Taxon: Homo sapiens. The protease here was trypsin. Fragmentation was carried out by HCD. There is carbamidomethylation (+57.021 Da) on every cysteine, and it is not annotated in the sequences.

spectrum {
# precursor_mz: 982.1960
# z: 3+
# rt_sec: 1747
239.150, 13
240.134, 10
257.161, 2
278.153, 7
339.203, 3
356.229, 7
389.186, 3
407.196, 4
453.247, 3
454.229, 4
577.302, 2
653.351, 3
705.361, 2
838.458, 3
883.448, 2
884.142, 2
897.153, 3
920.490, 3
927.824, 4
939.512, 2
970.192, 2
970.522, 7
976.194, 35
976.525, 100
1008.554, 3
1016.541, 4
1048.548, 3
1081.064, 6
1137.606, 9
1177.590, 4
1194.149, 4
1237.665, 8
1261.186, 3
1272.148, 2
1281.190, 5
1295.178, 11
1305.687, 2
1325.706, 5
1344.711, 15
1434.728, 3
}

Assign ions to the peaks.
{"278.15": "y2+ +MK", "407.20": "y3+ +E", "577.30": "y5+ +AV", "705.36": "y6+ +Q", "920.49": "y8+ +SK", "1048.55": "y9+ +Q", "1177.59": "y10+ +E", "1305.69": "y11+ +K", "653.35": "y11++", "1434.73": "y12+ +E", "838.46": "y14++ +KI", "1016.54": "y17++ +NLE", "1081.06": "y18++ +E", "1137.61": "y19++ +L", "1194.15": "y20++ +L", "1237.67": "y21++ +S", "1295.18": "y22++ +D", "1344.71": "y23++ +V", "939.51": "y24+++ +K", "257.16": "b2+ +QK", "356.23": "b3+ +V", "389.19": "y3-H2O+", "239.15": "b2-H2O+", "240.13": "b2-NH3+", "339.20": "b3-NH3+", "453.25": "b4-H2O+", "454.23": "b4-NH3+", "1261.19": "b22-NH3++", "1325.71": "b23-NH3++", "976.19": "prec-H2O+++", "976.53": "prec-NH3+++"}

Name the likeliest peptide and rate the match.
QKVDSLLENLEKIEKEQSKQAVEMK
Posterior probability: 0.99